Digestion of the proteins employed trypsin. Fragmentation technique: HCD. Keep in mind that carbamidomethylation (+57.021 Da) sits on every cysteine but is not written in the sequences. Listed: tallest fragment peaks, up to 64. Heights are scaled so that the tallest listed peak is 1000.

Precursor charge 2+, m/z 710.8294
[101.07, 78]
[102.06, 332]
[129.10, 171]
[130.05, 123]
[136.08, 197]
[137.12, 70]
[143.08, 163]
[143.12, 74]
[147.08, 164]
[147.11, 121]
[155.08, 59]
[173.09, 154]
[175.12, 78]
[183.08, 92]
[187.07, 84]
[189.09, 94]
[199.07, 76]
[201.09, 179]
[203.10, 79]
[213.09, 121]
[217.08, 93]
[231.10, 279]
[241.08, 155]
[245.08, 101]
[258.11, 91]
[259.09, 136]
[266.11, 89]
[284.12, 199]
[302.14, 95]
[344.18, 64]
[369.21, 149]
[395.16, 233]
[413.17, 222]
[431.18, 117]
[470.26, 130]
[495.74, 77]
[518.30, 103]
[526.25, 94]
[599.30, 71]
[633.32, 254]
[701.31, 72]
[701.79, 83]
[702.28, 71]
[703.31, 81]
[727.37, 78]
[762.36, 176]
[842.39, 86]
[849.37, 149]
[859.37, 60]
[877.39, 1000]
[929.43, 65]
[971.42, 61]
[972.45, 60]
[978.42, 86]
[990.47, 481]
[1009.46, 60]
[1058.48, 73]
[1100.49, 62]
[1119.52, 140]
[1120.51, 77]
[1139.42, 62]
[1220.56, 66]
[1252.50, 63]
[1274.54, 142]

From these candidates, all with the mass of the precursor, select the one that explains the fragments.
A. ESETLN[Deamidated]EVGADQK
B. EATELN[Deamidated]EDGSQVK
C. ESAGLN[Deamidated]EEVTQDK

Choose B, EATELN[Deamidated]EDGSQVK.

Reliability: high, 99%
Interpreted peaks:
877.39: y8
990.47: y9
102.06: a1
231.10: internal TE
633.32: y6
413.17: b4-H2O
284.12: b3-H2O
201.09: b2
762.36: y7
129.10: y1-H2O
173.09: a2
1274.54: b12
1119.52: y10
147.11: y1
213.09: internal TE-H2O
431.18: b4
518.30: y5
245.08: internal N[Deamidated]E
302.14: b3
526.25: b5-H2O
217.08: internal N[Deamidated]E-CO
183.08: b2-H2O
203.10: internal TE-CO
101.07: imm. Q
495.74: y9(2+)
1220.56: y11
344.18: internal TEL
859.37: y8-H2O